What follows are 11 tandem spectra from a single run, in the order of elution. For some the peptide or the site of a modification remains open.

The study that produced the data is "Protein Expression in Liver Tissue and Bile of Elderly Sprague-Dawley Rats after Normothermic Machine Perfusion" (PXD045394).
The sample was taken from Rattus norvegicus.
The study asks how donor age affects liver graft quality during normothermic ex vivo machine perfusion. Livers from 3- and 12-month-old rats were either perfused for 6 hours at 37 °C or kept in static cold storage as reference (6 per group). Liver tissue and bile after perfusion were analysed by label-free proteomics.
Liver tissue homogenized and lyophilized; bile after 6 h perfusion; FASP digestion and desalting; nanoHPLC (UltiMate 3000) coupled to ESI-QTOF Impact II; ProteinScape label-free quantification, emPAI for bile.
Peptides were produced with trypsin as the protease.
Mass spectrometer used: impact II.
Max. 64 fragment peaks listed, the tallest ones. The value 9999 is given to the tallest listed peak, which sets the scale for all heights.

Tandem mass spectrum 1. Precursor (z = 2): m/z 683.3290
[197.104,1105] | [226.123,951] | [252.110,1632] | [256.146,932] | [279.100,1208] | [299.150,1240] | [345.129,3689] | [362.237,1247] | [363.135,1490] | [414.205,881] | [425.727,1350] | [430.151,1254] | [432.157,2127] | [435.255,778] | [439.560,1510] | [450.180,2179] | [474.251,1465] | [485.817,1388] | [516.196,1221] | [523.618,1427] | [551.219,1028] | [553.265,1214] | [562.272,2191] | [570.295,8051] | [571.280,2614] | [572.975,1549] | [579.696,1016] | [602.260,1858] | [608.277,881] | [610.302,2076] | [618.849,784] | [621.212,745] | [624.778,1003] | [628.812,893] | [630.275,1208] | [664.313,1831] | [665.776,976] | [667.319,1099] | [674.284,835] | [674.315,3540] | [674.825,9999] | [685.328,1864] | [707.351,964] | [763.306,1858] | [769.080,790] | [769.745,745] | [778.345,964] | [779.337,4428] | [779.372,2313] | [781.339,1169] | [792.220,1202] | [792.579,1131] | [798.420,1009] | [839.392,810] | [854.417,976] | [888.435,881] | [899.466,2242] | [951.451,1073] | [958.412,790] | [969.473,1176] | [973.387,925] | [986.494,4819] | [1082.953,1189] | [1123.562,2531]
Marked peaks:
y5 570.295
y6 685.328
y7 798.420
y8 899.466
y9 986.494
y10 1123.562
y10^2 562.272
y5-17 553.265
y6-18 667.319
y9-17 969.473
y11-18^2 610.302
b3-17 363.135
b4-17 450.180
b5-17 551.219
b6-17 664.313
b7-18 778.345
b7-17 779.337
precursor-18^2 674.315
precursor-17^2 674.825
int. NH 252.110
Hits:
1. QNHSTLDPNSPR | secure, 99%
Theoretical neutral mass: 1364.6433 Da | Intensity explained: 50%

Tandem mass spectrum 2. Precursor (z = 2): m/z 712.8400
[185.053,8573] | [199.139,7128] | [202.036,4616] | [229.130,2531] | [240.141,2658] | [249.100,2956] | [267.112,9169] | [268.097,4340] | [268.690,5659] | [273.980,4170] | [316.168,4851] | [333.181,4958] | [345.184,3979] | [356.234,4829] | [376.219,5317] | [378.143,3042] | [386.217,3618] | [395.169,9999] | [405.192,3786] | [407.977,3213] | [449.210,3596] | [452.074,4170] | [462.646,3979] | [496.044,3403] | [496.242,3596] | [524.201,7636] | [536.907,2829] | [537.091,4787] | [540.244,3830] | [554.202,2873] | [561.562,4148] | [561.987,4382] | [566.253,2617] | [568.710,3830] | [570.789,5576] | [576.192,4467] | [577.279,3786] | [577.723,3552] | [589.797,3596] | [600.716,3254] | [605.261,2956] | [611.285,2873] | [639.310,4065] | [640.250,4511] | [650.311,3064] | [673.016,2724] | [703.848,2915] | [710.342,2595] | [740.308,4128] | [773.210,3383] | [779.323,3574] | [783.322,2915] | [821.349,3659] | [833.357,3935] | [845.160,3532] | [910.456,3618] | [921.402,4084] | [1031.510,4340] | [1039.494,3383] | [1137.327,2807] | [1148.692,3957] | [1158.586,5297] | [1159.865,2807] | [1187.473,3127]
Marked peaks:
y3 386.217
y10 1158.586
b2 267.112
b3 395.169
b4 524.201
b9 1039.494
y10-18^2 570.789
y11-18^2 639.310
b2-18 249.100
b3-17 378.143
b7-18 821.349
b8-17 921.402
precursor-18^2 703.848
Hits:
1. EHQESLDVTNPR | probable, 90%
Theoretical neutral mass: 1423.6692 Da | Intensity explained: 25%

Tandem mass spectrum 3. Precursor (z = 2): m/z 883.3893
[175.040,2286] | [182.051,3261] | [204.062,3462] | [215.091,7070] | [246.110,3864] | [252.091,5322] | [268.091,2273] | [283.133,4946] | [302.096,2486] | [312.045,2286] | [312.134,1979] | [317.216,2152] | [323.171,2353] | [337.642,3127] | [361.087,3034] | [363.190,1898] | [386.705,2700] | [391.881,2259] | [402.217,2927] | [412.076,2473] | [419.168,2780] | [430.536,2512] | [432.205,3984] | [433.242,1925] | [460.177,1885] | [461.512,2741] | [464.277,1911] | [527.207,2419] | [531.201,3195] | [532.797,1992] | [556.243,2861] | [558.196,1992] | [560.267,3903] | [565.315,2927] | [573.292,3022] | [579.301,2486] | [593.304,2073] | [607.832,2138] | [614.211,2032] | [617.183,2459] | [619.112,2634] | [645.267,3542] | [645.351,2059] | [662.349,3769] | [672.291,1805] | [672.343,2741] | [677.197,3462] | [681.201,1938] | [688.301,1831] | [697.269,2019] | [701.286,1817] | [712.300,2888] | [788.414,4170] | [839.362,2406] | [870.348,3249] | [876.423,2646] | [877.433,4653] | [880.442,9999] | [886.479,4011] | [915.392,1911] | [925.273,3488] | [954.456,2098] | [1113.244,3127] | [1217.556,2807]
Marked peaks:
y11 1217.556
b3 246.110
b6-18 531.201
Hits:
1. SASSDTSEELNAQDSPK | uncertain, 60%

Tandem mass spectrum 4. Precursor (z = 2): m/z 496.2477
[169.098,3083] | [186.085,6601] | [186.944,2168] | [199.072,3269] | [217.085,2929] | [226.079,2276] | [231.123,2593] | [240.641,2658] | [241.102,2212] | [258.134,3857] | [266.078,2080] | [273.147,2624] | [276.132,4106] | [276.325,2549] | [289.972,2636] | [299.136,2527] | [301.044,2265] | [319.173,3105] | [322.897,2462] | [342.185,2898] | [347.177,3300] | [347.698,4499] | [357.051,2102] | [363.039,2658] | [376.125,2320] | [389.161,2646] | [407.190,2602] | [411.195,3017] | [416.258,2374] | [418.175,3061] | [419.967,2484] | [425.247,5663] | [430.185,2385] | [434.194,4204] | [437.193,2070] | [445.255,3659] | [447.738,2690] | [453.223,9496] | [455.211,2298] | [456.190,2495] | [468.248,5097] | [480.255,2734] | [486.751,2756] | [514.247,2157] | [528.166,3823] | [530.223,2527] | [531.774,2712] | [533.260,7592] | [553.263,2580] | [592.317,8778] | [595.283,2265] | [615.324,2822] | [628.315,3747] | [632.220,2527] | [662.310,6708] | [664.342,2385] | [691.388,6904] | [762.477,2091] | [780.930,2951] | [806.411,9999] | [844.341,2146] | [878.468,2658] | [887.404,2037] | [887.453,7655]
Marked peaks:
y4 445.255
y5 592.317
y6 691.388
y7 806.411
b2 186.085
b5-17 530.223
Hits:
1. NADVFQAAR | probable, 95%
Theoretical neutral mass: 990.4883 Da | Intensity explained: 17%

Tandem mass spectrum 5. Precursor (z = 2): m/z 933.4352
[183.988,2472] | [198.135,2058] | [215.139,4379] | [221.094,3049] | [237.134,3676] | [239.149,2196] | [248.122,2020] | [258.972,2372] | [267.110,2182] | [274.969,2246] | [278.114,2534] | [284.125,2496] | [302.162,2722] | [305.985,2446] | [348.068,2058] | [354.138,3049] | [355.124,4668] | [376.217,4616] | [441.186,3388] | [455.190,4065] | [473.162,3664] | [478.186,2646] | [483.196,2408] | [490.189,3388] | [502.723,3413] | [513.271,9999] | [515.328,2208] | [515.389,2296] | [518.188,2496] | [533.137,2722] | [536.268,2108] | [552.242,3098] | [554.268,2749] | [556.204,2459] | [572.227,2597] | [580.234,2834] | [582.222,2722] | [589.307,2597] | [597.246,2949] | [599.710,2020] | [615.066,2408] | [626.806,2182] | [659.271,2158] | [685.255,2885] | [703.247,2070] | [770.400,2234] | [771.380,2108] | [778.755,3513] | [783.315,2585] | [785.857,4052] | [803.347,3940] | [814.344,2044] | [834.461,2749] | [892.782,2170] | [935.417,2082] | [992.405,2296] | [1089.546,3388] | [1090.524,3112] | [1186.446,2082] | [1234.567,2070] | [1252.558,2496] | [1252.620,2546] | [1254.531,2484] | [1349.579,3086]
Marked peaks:
y3 376.217
y4 513.271
y9 1089.546
y10 1252.620
y10^2 626.806
b10 1254.531
y9-18^2 536.268
y10-18 1234.567
b5-17 597.246
a2 215.139
Hits:
1. EIQENYGQEYVHTQK | probable, 90%
Theoretical neutral mass: 1864.8592 Da | Intensity explained: 20%

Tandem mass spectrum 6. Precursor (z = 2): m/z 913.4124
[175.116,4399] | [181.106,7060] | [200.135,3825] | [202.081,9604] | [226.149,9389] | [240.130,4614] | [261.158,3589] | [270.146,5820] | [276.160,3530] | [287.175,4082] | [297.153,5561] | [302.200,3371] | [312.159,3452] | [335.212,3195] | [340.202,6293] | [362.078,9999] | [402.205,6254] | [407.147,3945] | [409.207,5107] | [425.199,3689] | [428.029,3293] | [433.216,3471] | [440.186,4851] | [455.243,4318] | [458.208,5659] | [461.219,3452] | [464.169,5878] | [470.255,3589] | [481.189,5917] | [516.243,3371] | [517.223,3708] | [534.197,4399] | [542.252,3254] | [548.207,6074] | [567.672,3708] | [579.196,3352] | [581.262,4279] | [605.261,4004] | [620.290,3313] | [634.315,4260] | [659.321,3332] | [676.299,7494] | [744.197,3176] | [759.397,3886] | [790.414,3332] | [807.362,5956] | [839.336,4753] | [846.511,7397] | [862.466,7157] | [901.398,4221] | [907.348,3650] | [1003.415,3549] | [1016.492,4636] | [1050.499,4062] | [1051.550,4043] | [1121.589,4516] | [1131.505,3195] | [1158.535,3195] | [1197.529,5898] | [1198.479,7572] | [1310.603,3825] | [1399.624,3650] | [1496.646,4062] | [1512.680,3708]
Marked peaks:
y2 276.160
y7 807.362
y10 1197.529
y11 1310.603
b2 202.081
b4 402.205
b5 516.243
y4-17 517.223
b3-18 297.153
a3 287.175
Hits:
1. SNLSNIDFQMAAEEEK | probable, 90%
Theoretical neutral mass: 1824.8200 Da | Intensity explained: 17%

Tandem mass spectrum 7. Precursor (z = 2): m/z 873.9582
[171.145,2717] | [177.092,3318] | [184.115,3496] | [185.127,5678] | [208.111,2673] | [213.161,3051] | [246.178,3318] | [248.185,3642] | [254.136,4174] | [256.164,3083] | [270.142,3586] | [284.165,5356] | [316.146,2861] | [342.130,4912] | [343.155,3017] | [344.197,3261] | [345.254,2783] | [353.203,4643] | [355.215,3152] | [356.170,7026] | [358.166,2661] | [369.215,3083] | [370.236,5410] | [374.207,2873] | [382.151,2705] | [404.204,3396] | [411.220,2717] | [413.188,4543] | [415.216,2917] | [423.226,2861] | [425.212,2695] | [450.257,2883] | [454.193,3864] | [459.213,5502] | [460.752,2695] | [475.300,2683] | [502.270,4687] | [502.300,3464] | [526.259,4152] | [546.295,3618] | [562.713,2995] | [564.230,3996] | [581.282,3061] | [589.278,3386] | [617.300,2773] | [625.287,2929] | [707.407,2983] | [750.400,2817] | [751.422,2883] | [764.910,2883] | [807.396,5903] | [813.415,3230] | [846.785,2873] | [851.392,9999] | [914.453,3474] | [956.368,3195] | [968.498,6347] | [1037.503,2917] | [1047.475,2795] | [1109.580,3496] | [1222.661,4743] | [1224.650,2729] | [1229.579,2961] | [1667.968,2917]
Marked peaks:
y2 246.178
y3 345.254
y16^2 764.910
b3 356.170
b4 413.188
b11 968.498
Hits:
1. AFHGLAGGTGVAFSEVVK | probable, 90%
Theoretical neutral mass: 1745.9101 Da | Intensity explained: 12%

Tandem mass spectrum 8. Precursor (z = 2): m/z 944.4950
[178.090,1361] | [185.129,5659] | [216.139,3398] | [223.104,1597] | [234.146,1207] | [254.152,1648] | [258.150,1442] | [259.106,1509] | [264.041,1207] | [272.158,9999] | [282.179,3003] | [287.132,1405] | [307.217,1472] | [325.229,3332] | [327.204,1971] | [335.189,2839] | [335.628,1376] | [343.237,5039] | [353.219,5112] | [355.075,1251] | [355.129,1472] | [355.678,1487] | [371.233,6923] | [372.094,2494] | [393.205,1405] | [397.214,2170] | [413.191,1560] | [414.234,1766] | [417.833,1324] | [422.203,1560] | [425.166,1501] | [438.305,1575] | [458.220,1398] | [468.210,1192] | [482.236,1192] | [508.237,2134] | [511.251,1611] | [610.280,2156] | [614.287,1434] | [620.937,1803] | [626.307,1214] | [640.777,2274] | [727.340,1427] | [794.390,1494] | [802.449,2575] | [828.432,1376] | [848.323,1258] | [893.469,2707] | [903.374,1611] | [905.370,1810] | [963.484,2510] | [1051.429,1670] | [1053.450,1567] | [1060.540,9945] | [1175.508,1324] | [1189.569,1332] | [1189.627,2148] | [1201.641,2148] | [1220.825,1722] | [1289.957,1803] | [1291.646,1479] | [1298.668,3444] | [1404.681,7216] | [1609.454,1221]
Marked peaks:
y2 234.146
y3 335.189
y9 963.484
y10 1060.540
y11 1189.569
y13 1404.681
b2 185.129
b3 272.158
b4 371.233
b8 828.432
y2-18 216.139
b3-18 254.152
b4-18 353.219
int. PAL 282.179
int. SVLN 414.234
int. LNTE 458.220
Hits:
1. LASVLNTEPALDSELTSK | probable, 90%
Theoretical neutral mass: 1886.9837 Da | Intensity explained: 43%

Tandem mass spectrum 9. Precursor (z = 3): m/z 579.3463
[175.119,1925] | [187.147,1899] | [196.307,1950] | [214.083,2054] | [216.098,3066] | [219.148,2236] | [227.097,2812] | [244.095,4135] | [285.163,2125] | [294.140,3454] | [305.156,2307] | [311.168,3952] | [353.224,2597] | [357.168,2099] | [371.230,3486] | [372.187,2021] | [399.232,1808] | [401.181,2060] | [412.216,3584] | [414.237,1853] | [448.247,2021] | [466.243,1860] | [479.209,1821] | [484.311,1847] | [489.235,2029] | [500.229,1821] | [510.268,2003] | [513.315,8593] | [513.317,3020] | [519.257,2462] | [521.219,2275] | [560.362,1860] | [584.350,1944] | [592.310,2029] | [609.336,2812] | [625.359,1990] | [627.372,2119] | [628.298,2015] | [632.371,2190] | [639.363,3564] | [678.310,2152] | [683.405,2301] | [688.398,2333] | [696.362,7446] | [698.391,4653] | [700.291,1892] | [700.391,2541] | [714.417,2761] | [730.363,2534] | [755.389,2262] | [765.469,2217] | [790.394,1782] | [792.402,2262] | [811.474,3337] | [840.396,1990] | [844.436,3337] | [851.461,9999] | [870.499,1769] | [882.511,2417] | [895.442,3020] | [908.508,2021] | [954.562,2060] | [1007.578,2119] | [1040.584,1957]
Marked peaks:
y1 175.119
y4 513.315
y5 584.350
y6 698.391
y7 811.474
y8 882.511
y10 1040.584
y3-17 399.232
Hits:
1. LVLGLSISAALNAPIQR | probable, 90%
Theoretical neutral mass: 1735.0356 Da | Intensity explained: 15%

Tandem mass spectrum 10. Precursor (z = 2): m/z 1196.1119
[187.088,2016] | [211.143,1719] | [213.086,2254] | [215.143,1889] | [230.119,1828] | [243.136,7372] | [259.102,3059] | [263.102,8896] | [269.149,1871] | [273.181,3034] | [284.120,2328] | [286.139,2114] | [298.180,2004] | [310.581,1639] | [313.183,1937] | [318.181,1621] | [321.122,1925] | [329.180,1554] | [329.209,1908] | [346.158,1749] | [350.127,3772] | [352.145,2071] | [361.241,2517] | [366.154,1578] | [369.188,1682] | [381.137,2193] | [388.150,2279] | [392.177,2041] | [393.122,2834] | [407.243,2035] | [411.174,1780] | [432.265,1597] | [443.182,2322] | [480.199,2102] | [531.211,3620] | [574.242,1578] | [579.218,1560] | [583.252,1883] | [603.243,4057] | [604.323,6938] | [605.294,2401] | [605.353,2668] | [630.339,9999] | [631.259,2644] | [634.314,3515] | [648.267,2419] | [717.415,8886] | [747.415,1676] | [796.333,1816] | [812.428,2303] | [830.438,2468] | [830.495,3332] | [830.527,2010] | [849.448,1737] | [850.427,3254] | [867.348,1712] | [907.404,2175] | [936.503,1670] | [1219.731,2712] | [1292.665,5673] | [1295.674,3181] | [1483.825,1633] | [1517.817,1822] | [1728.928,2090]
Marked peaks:
y3 361.241
y6 604.323
y7 717.415
y8 830.495
y11 1219.731
y13 1483.825
y16 1728.928
b2 243.136
b5-18 574.242
a2 215.143
int. IGD 286.139
Hits:
1. IEFDSASGTYTLYLIIGDATLK | probable, 90%
Theoretical neutral mass: 2390.2257 Da | Intensity explained: 23%

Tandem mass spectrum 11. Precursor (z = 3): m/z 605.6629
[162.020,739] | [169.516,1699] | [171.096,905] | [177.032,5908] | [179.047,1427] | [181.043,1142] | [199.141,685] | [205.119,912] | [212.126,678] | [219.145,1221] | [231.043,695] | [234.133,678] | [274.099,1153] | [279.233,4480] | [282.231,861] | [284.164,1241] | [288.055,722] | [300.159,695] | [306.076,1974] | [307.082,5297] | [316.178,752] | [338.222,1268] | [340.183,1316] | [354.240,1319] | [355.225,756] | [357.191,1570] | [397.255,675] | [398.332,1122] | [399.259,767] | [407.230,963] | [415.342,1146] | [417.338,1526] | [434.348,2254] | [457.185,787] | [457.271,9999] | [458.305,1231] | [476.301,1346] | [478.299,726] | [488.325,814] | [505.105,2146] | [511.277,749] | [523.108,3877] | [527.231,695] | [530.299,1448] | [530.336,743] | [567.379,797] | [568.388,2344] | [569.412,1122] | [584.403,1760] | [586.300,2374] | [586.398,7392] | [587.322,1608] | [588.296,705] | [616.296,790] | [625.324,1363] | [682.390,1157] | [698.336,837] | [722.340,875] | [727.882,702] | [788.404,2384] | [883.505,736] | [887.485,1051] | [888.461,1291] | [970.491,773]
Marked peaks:
y6 788.404
y7 887.485
b2 199.141
b4 399.259
b5-18 478.299
Hits:
1. VVLSPVWFVYSLFMK | probable, 90%
Theoretical neutral mass: 1813.9841 Da | Intensity explained: 5%